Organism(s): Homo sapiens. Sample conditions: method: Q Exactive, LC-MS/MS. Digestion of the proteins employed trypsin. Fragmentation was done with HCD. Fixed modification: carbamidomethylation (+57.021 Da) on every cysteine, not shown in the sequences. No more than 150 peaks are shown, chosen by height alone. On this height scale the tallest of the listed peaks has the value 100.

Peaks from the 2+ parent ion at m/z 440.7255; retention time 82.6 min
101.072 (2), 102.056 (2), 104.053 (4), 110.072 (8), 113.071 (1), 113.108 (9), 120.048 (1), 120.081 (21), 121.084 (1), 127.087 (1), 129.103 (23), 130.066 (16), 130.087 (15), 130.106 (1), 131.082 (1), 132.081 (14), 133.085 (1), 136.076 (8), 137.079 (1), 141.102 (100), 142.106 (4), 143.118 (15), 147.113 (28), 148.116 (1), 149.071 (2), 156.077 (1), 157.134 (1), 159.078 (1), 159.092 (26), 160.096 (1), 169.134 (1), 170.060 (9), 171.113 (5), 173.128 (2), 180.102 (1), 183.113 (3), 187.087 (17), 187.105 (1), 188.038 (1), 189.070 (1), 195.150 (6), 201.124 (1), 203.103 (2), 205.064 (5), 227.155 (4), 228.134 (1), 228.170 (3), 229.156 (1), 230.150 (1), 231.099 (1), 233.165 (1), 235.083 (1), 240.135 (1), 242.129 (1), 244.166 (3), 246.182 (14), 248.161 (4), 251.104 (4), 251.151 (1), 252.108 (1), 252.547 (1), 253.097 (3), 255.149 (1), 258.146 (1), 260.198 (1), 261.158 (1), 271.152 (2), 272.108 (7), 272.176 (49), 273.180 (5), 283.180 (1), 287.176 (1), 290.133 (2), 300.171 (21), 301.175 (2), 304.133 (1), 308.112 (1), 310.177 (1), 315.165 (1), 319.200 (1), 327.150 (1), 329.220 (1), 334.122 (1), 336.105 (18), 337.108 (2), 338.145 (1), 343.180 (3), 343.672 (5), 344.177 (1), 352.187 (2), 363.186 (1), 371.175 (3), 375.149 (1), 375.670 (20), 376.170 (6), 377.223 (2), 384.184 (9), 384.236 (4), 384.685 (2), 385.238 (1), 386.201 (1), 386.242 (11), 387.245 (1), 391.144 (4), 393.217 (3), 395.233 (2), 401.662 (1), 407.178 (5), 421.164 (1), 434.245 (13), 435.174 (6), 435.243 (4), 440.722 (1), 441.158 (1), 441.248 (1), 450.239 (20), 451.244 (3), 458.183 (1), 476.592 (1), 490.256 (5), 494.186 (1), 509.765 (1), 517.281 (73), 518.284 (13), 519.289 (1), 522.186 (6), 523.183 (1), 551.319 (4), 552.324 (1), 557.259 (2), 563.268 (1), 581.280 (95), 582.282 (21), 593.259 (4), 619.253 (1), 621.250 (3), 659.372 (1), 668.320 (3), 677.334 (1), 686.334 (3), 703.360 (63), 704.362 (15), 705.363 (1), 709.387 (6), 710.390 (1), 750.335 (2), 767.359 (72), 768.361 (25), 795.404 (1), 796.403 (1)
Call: IWMGM[Oxidation]VK, 0.55; or IWM[Oxidation]GMVK, 0.40
Localization is not certain.
Taxon: Homo sapiens
Explained peaks, assuming the first: y_1 = 147.113, y_2 = 246.182, y_3 = 393.217, y_4 = 450.239, y_5 = 581.280, y_6 = 767.359, y_6++ = 384.184, b_2 = 300.171, y_1-H2O = 129.103, y_1-NH3 = 130.087, y_2-H2O = 228.170, y_2-NH3 = 229.156, y_3-CH4SO = 329.220, y_4-CH4SO = 386.242, y_5-CH4SO = 517.281, y_6-CH4SO = 703.360, y_6-NH3 = 750.335, y_6-NH3++ = 375.670, a_2 = 272.176, precursor++ = 440.722, GM[Oxidation]V internal = 304.133, MGM[Oxidation] internal = 336.105, WMG internal = 375.149, MGM[Oxidation]V internal = 435.174, WMGM[Oxidation] internal = 522.186, imm M = 104.053, imm W = 159.092, y_1-H2O iso1 = 130.106, y_1 iso1 = 148.116, imm W iso1 = 160.096, a_2 iso1 = 273.180, b_2 iso1 = 301.175, MGM[Oxidation] internal iso1 = 337.108, y_6-NH3++ iso1 = 376.170, y_6++ iso1 = 384.685, y_4-CH4SO iso1 = 387.245, y_4 iso1 = 451.244, y_5-CH4SO iso1 = 518.284, y_5-CH4SO iso2 = 519.289, y_5 iso1 = 582.282, y_6-CH4SO iso1 = 704.362, y_6-CH4SO iso2 = 705.363, y_6 iso1 = 768.361